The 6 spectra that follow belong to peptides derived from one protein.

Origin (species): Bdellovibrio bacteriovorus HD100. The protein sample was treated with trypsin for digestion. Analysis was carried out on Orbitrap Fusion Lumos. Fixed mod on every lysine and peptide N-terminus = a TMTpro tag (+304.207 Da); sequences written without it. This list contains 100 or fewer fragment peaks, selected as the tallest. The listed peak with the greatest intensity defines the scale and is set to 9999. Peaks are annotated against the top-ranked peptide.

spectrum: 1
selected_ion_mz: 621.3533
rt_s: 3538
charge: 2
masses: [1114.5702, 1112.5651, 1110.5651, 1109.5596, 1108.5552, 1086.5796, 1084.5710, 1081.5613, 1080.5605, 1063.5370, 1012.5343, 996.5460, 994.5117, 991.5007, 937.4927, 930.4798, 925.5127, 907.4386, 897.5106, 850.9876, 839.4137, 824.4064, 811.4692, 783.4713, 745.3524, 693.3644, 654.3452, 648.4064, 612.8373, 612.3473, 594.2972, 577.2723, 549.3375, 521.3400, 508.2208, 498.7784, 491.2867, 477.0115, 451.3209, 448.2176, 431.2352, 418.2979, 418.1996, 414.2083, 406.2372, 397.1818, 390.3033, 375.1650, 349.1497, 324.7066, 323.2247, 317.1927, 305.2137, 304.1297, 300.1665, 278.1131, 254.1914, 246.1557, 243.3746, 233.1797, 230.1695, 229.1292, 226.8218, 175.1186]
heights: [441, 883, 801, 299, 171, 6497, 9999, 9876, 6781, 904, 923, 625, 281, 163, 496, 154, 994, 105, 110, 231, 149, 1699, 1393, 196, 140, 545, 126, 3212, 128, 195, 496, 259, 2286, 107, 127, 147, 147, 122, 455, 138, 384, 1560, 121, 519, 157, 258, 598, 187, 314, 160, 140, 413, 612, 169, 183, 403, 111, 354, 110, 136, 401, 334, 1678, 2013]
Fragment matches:
175.1186 → y1
246.1557 → y2
317.1927 → y3
431.2352 → y4
594.2972 → y5
693.3644 → y6
824.4064 → y7
418.2979 → b1
549.3375 → b2
648.4064 → b3
811.4692 → b4
925.5127 → b5
996.5460 → b6
229.1292 → y2-NH3
300.1665 → y3-NH3
414.2083 → y4-NH3
577.2723 → y5-NH3
390.3033 → a1
521.3400 → a2
783.4713 → a4
897.5106 → a5
612.3473 → parent-H2O²⁺
612.8373 → parent-NH3²⁺
349.1497 → internal YNA
448.2176 → internal VYNA
508.2208 → internal MVYN
305.2137 → whole tag
Peptide call: LMVYNAAR
Confidence in the match: 0.99
Close rivals: none found

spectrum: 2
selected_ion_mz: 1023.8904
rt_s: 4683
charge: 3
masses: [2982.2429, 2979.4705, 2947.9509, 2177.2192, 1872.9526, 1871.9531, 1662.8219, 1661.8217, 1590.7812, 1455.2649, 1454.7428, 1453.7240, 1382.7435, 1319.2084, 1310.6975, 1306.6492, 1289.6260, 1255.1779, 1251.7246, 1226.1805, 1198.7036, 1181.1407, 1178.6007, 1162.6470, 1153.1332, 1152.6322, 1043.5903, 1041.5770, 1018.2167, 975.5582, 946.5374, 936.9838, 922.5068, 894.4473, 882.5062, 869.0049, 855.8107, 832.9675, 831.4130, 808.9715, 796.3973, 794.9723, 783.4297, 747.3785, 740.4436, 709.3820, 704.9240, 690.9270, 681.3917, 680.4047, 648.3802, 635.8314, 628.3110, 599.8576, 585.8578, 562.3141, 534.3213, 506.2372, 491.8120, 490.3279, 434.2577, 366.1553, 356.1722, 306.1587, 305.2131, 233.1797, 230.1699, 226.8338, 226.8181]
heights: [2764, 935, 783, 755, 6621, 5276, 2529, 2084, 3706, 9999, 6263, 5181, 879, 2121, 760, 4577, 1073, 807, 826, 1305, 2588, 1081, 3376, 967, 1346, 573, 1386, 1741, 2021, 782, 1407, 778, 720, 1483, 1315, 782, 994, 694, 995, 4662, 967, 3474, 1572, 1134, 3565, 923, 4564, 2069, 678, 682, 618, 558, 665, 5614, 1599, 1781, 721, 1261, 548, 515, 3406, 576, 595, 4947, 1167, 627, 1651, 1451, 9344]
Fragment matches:
306.1587 → y2
506.2372 → y4
747.3785 → y6
894.4473 → y7
1178.6007 → y10
1306.6492 → y11
1453.7240 → y12
1590.7812 → y13
1661.8217 → y14
831.4130 → y14²⁺
1871.9531 → y16
1152.6322 → y17²⁺
1181.1407 → y18²⁺
434.2577 → b1
562.3141 → b2
709.3820 → b3
1198.7036 → b5
599.8576 → b5²⁺
648.3802 → b6²⁺
704.9240 → b7²⁺
740.4436 → b8²⁺
808.9715 → b9²⁺
882.5062 → b10²⁺
946.5374 → b11²⁺
1226.1805 → b16²⁺
1382.7435 → b19²⁺
1289.6260 → y11-NH3
1153.1332 → b15-H2O²⁺
534.3213 → a2
681.3917 → a3
1018.2167 → parent-NH3³⁺
356.1722 → internal AHF
490.3279 → internal GK
305.2131 → whole tag
1662.8219 → y14 iso1
1872.9526 → y16 iso1
Peptide call: EQFGKPIAHFQGVQFQLAEMR
Confidence in the match: 0.99
Close rivals: none found

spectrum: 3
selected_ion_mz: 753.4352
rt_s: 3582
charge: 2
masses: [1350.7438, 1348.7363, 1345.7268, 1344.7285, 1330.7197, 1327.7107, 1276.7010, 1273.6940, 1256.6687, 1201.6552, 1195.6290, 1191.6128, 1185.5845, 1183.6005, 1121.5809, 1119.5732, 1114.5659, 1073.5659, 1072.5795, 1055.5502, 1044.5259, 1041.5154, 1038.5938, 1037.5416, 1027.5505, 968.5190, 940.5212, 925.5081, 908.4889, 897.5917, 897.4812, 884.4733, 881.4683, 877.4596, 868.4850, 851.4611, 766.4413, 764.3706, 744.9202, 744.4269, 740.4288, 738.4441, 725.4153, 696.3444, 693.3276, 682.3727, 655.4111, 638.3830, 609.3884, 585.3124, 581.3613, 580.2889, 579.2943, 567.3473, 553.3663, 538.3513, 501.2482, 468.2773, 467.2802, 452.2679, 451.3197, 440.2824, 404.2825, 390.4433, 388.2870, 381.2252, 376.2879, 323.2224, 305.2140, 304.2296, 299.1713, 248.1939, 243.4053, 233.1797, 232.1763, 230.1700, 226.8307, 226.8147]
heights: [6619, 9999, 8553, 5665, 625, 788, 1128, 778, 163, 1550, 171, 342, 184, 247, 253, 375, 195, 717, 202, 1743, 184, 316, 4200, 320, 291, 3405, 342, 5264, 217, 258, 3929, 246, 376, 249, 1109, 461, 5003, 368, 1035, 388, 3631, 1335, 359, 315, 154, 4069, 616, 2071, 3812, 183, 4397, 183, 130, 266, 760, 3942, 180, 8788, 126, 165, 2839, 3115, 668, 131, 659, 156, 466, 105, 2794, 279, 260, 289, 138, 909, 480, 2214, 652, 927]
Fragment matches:
451.3197 → y1
538.3513 → y2
609.3884 → y3
740.4288 → y4
868.4850 → y5
925.5081 → y6
1038.5938 → y7
468.2773 → b1
581.3613 → b2
638.3830 → b3
766.4413 → b4
897.4812 → b5
968.5190 → b6
1055.5502 → b7
851.4611 → y5-NH3
908.4889 → y6-NH3
1037.5416 → b7-H2O
440.2824 → a1
553.3663 → a2
738.4441 → a4
940.5212 → a6
1027.5505 → a7
744.4269 → parent-H2O²⁺
744.9202 → parent-NH3²⁺
299.1713 → internal LGQ
305.2140 → whole tag
Peptide call: YLGQMASK
Confidence in the match: 0.99
Close rivals: none found

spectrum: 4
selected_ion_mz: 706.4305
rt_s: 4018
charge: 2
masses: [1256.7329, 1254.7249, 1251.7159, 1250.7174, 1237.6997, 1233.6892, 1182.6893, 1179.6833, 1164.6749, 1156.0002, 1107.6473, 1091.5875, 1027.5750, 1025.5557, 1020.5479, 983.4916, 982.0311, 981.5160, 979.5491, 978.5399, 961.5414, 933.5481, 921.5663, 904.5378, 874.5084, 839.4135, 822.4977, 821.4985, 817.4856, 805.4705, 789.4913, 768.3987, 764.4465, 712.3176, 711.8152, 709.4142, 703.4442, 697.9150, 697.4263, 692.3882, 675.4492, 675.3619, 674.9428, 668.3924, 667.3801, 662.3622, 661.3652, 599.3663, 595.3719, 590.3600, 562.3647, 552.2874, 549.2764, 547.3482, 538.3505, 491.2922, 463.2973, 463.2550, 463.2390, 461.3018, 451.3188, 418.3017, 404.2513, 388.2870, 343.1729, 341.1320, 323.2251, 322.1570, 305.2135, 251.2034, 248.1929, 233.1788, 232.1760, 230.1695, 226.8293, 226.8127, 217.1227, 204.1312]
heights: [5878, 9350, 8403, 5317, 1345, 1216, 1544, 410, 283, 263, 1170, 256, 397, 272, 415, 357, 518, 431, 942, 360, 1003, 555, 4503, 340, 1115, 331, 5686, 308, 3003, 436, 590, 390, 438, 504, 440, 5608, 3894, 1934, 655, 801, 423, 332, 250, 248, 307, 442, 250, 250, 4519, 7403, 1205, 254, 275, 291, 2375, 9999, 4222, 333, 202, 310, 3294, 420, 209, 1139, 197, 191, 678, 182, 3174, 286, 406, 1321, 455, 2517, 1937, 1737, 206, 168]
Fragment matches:
451.3188 → y1
538.3505 → y2
595.3719 → y3
709.4142 → y4
822.4977 → y5
921.5663 → y6
491.2922 → b1
590.3600 → b2
703.4442 → b3
817.4856 → b4
874.5084 → b5
961.5414 → b6
692.3882 → y4-NH3
805.4705 → y5-NH3
904.5378 → y6-NH3
463.2973 → a1
562.3647 → a2
675.4492 → a3
789.4913 → a4
933.5481 → a6
697.4263 → parent-H2O²⁺
697.9150 → parent-NH3²⁺
305.2135 → whole tag
Peptide call: WVLNGSK
Confidence in the match: 0.99
Close rivals: none found

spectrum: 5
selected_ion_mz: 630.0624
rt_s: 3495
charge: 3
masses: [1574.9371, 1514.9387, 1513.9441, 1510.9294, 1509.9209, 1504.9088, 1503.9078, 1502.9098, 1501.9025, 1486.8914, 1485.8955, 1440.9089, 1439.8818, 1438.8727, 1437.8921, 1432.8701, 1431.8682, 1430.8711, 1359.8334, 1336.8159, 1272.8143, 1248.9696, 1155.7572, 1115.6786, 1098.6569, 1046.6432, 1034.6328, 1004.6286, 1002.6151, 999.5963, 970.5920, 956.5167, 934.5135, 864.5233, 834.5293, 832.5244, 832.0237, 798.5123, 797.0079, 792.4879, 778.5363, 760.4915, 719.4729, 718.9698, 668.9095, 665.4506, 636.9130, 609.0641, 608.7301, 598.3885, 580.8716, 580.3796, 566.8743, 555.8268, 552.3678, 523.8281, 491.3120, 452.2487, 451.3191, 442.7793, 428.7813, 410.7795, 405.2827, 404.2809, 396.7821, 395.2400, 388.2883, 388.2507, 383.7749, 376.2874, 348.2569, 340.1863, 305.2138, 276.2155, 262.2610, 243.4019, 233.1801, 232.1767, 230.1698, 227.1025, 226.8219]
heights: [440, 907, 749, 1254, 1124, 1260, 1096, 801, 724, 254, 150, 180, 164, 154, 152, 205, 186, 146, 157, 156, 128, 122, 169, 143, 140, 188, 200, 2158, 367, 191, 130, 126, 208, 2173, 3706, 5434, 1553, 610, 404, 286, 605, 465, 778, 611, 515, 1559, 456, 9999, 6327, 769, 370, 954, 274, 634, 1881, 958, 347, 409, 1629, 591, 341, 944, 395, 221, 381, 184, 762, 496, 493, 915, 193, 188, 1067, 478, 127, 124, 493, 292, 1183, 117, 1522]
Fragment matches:
451.3191 → y1
552.3678 → y2
665.4506 → y3
778.5363 → y4
1004.6286 → y6
718.9698 → y7²⁺
452.2487 → b1
442.7793 → b2²⁺
555.8268 → b4²⁺
1336.8159 → b6
668.9095 → b6²⁺
1046.6432 → b4-CH4SO
1272.8143 → b6-CH4SO
608.7301 → parent-CH4SO³⁺
305.2138 → whole tag
609.0641 → parent-CH4SO³⁺ iso1
719.4729 → y7²⁺ iso1
Peptide call: M[Oxidation]KPEILTK
Confidence in the match: 0.99
Close rivals: none found

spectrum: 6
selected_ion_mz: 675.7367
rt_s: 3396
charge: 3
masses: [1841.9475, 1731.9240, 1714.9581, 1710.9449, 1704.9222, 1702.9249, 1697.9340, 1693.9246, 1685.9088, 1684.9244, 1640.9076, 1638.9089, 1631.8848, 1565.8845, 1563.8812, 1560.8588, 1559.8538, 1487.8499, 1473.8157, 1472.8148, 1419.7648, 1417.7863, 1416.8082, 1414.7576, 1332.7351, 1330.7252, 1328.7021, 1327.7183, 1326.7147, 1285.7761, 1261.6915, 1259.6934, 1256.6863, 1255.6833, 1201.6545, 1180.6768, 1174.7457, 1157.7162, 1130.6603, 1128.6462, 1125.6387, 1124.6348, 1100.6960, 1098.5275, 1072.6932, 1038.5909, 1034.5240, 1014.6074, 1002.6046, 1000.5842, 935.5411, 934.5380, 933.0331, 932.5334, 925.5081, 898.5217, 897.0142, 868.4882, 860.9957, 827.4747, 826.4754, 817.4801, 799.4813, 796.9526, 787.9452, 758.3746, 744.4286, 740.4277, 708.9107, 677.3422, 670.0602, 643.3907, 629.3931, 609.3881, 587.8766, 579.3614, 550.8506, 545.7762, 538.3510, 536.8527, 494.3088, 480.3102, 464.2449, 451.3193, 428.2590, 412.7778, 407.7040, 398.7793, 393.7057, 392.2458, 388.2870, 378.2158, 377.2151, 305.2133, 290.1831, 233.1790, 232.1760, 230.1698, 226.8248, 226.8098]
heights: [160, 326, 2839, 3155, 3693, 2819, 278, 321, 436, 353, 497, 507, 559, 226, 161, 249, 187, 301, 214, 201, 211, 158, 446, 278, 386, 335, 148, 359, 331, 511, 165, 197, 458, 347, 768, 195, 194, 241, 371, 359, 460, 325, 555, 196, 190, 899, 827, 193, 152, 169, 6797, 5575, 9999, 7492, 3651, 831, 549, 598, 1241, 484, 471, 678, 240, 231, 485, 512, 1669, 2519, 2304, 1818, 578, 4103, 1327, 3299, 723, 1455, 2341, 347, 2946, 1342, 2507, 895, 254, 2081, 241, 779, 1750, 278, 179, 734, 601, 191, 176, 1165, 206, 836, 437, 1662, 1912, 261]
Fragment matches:
451.3193 → y1
538.3510 → y2
609.3881 → y3
740.4277 → y4
868.4882 → y5
925.5081 → y6
1038.5909 → y7
1201.6545 → y8
817.4801 → y9²⁺
392.2458 → b1
412.7778 → b2²⁺
494.3088 → b3²⁺
1100.6960 → b4
550.8506 → b4²⁺
1157.7162 → b5
579.3614 → b5²⁺
1285.7761 → b6
643.3907 → b6²⁺
1416.8082 → b7
708.9107 → b7²⁺
1487.8499 → b8
744.4286 → b8²⁺
787.9452 → b9²⁺
1072.6932 → a4
670.0602 → parent-NH3³⁺
305.2133 → whole tag
Peptide call: SKYLGQMASK
Confidence in the match: 0.99
Close rivals: none found

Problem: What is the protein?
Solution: Short/branched chain specific acyl-CoA dehydrogenase, mitochondrial (Bd1973, Q6MLN4).

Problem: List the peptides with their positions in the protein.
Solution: MKPEILTK (46-53), SKYLGQMASK (117-126), YLGQMASK (119-126), WVLNGSK (156-162), EQFGKPIAHFQGVQFQLAEMR (277-297), LMVYNAAR (305-312).

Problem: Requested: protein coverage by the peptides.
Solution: Out of 388 residues, 54; that is 14%.